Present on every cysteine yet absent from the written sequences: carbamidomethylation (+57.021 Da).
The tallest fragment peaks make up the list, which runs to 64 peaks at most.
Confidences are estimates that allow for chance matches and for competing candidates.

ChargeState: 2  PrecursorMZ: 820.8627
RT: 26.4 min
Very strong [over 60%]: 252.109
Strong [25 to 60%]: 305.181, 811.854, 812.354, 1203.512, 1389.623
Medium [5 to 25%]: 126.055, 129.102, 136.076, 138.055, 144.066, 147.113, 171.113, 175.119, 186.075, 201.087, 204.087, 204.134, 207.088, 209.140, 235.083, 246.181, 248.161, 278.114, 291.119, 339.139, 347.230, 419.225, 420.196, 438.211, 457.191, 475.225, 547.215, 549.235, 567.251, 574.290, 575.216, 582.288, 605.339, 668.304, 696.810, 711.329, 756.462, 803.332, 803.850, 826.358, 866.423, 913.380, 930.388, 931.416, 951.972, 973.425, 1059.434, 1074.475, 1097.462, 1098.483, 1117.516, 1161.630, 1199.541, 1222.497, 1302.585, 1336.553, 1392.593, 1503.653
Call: HNSVETFDEYNTGK (confidence 99%)
Monoisotopic mass: 1639.7114 Da | Mass error: -0.4 ppm | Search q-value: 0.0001 | Residues the ladder does not order: none
Peak assignments:
129.102	y1-H2O+
136.076	immonium Y
147.113	y1+
204.134	y2+
235.083	b2-NH3+
252.109	b2+
278.114	internal YN
305.181	y3+
339.139	b3+
419.225	y4+
420.196	b4-H2O+
438.211	b4+
457.191	b8-NH3++
549.235	b5-H2O+
567.251	b5+
582.288	y5+
668.304	b6+
711.329	y6+
811.854	precursor-H2O++
812.354	precursor-NH3++
826.358	y7+
930.388	b8+
973.425	y8+
1059.434	b9+
1074.475	y9+
1203.512	y10+
1222.497	b10+
1302.585	y11+
1336.553	b11+
1389.623	y12+
1503.653	y13+

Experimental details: The digestion used trypsin.